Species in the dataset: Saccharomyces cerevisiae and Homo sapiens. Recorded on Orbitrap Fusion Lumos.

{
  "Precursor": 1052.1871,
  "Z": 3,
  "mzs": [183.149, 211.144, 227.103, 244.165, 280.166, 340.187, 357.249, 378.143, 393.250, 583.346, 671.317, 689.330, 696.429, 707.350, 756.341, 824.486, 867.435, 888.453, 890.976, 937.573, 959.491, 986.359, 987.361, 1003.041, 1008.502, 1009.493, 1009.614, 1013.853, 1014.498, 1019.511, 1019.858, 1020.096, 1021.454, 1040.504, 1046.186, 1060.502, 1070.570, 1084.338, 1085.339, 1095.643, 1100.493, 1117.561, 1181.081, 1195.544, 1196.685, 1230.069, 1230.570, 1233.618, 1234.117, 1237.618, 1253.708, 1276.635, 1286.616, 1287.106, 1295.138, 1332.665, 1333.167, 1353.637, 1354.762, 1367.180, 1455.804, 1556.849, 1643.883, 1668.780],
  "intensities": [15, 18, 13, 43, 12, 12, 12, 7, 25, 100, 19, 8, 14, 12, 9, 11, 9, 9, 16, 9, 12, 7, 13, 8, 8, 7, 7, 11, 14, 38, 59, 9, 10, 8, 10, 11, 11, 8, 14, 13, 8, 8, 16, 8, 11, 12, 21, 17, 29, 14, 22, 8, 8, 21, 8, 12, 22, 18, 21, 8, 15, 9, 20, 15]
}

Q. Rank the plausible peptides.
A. LPLS[Phospho]PTPNC[Carbamidomethyl]NSLHSTTTGTSALQIPELPK
Confidence: 98%

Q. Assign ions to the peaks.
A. {"244.17": "y(2)", "357.25": "y(3)", "583.35": "y(5)", "696.43": "y(6)", "824.49": "y(7)", "937.57": "y(8)", "1095.64": "y(10)", "1196.69": "y(11)", "1253.71": "y(12)", "1354.76": "y(13)", "1455.80": "y(14)", "1556.85": "y(15)", "1643.88": "y(16)", "890.98": "y(17)^2", "1233.62": "y(23)^2", "1332.67": "y(25)^2", "1014.50": "y(28)^3", "211.14": "b(2)", "689.33": "b(6)", "756.34": "b(13)^2", "1230.07": "b(23)^2", "1286.62": "b(24)^2", "1367.18": "y(26)-98^2", "393.25": "b(4)-98", "671.32": "b(6)-18", "1276.64": "b(12)-98", "707.35": "b(13)-98^2", "1021.45": "b(19)-18^2", "1060.50": "b(21)-98^2", "1100.49": "b(21)-18^2", "1181.08": "b(23)-98^2", "1237.62": "b(24)-98^2", "183.15": "a(2)", "1046.19": "precursor-18^3", "227.10": "int(PE)", "340.19": "int(IPE)", "378.14": "int(PLS[Phospho])", "1230.57": "b(23)^2 iso1", "1234.12": "y(23)^2 iso1", "1287.11": "b(24)^2 iso1", "1333.17": "y(25)^2 iso1"}